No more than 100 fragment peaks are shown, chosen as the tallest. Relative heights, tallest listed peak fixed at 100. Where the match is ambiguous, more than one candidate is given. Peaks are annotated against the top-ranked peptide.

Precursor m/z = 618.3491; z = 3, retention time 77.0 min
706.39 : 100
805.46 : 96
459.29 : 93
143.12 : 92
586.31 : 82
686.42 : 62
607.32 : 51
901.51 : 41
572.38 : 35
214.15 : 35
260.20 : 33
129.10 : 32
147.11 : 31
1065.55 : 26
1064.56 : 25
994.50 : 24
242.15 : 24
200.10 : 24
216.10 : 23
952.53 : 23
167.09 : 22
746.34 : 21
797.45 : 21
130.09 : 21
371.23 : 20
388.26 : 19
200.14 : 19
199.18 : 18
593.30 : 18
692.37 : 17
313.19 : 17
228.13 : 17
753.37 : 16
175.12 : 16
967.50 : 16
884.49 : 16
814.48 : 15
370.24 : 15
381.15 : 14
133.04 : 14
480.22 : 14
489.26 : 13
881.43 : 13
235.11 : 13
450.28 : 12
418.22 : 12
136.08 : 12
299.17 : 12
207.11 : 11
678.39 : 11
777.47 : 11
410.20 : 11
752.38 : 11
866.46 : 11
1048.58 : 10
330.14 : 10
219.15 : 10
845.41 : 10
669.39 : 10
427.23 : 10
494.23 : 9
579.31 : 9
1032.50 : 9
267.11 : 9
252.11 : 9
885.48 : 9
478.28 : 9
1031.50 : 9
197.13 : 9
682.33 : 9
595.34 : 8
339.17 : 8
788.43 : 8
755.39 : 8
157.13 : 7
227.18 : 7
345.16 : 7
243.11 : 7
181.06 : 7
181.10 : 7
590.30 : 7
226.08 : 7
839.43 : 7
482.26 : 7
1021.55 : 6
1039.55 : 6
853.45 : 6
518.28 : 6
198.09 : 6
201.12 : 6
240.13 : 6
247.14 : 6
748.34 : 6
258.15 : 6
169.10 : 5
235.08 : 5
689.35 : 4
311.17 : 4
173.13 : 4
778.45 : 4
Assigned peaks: 129.10 = y1-H2O, 130.09 = y1-NH3, 147.11 = y1, 198.09 = int SQ-H2O, 199.18 = a2, 200.10 = int AQ, 200.14 = int LN-CO, 207.11 = int FS-CO, 214.15 = int QL-CO, 216.10 = int SQ, 219.15 = int VF-CO, 227.18 = b2, 228.13 = int LN, 235.11 = int FS, 242.15 = int QL, 243.11 = int QN, 247.14 = int VF, 252.11 = int NH, 260.20 = y2, 267.11 = int HE, 299.17 = int NIA, 313.19 = int IAQ, 330.14 = int SQN, 370.24 = y3-H2O, 371.23 = y3-NH3, 381.15 = int NHE, 388.26 = y3, 427.23 = int QNIA, 450.28 = a4, 459.29 = y4, 478.28 = b4, 480.22 = int NHEV, 494.23 = int LNHE, 572.38 = y5, 590.30 = b5-NH3, 607.32 = b5, 669.39 = y6-NH3, 678.39 = a6, 686.42 = y6, 706.39 = b6, 788.43 = b7-NH3, 797.45 = y7-NH3, 805.46 = b7, 814.48 = y7, 884.49 = y8-NH3, 901.51 = y8, 952.53 = b8, 1021.55 = b9-H2O, 1039.55 = b9, 1048.58 = y9
Peptide candidates:
1) LLNHEVVFSQNIAQLK | 0.99
PTMs: none; Monoisotopic mass: 1852.0207 Da; Error: +2.6 ppm; Intensity explained: 62%; Bond coverage: 13 of 15; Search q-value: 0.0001; Protein: Phosphoglycerate kinase (pgk, Q9ZJP1); Residues: 92-107; Species: Helicobacter pylori; Neutral mass: 1852.025 Da; Stretches of unproven order: N3-H4

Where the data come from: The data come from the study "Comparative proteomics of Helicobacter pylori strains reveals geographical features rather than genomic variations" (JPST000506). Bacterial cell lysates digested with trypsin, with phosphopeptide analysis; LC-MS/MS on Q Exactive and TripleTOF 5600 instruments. The sample: organism: Helicobacter pylori. Proteins were cut into peptides with trypsin.